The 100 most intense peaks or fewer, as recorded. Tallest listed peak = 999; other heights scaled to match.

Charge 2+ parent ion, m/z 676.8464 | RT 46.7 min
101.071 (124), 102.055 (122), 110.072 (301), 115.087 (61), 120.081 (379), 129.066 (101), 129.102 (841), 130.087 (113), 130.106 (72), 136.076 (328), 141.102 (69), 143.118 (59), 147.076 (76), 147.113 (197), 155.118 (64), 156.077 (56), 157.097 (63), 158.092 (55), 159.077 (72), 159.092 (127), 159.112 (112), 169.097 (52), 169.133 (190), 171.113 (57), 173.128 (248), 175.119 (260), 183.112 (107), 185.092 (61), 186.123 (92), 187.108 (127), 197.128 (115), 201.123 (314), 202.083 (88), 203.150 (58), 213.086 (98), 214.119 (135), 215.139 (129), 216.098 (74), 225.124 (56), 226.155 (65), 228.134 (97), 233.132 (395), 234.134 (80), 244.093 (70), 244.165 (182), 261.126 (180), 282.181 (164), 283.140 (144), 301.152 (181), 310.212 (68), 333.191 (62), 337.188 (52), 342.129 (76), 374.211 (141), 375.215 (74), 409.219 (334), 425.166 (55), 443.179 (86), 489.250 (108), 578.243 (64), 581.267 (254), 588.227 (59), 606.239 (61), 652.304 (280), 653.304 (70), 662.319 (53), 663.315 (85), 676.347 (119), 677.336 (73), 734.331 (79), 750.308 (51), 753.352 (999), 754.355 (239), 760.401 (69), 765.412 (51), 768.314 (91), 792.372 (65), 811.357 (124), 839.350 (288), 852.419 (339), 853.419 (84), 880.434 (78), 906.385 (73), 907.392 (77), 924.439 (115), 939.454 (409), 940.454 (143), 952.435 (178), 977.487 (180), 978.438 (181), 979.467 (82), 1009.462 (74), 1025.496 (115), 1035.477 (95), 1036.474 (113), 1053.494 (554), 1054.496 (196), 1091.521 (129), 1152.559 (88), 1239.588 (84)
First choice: LSVNSVTAGDYAR
Match confidence: 0.99
Elemental formula: C57H93N17O21; Calculated mass: 1351.6732 Da; Precursor mass error: +3.7 ppm; Backbone bonds with an ion: 10 of 12; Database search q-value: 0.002
Labelled peaks: imm. Y = 136.076, y1-NH3 = 158.092, a2 = 173.128, y1 = 175.119, b2-H2O = 183.112, b2 = 201.123, int(AGD) = 244.093, b3-H2O = 282.181, int(SVN-H2O) = 283.140, int(SVN) = 301.152, y3 = 409.219, y5 = 581.267, y6 = 652.304, y6 iso1 = 653.304, y7 = 753.352, y7 iso1 = 754.355, y8 = 852.419, y8 iso1 = 853.419, y9 = 939.454, y9 iso1 = 940.454, y10-H2O = 1035.477, y10-NH3 = 1036.474, y10 = 1053.494, y10 iso1 = 1054.496, y11 = 1152.559, y12 = 1239.588

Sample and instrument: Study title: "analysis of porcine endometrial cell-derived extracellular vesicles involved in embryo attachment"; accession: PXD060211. Sample origin: Sus scrofa domesticus. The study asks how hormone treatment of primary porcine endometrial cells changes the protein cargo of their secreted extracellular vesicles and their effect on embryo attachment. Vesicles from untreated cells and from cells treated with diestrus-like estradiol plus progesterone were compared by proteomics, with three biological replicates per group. Sample conditions: strain: primary endometrial cells; material: extracellular vesicles from cell culture medium; medium: DMEM without fetal bovine serum. Digestion: trypsin. The instrument in this experiment was Q Exactive.